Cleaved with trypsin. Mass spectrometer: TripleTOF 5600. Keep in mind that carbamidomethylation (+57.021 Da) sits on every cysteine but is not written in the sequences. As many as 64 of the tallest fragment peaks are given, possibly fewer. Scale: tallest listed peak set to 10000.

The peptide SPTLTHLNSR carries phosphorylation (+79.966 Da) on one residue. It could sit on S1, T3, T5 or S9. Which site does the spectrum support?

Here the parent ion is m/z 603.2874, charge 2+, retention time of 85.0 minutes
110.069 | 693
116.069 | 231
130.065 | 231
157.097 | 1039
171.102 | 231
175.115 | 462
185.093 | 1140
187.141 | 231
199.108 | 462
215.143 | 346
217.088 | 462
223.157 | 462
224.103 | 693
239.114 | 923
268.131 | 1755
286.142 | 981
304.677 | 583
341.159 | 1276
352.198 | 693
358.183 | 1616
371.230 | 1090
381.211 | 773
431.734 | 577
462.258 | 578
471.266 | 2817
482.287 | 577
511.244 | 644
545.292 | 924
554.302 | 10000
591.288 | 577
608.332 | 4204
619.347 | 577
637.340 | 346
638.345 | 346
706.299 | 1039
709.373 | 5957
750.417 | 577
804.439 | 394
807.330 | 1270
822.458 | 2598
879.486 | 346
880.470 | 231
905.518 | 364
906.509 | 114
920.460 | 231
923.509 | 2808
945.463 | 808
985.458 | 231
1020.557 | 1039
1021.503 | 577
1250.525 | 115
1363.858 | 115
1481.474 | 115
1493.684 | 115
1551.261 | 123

The ions b6 at 637.340, y5 at 706.299 and b7 at 750.417 fit S9 and not T5. b3 at 286.142, y5 at 706.299 and b7 at 750.417 can be explained by S9 but not by T3. With the modification on S9 there is a fit to b2 at 185.093, b3 at 286.142 and y5 at 706.299; with it on S1 there is not. The site turns out to be S9: SPTLTHLNS[Phospho]R.

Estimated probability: 99%
Annotated peaks: 110.07 imm. H, 157.10 a2, 175.12 y1, 185.09 b2, 199.11 int(PT), 239.11 int(TH), 268.13 b3-18, 286.14 b3, 352.20 int(LTH), 358.18 y3-98, 381.21 b4-18, 462.26 y8-98(2+), 471.27 y4-98, 511.24 y8(2+), 554.30 p-98(2+), 608.33 y5-98, 637.34 b6, 706.30 y5, 709.37 y6-98, 750.42 b7, 822.46 y7-98, 923.51 y8-98, 1020.56 y9-98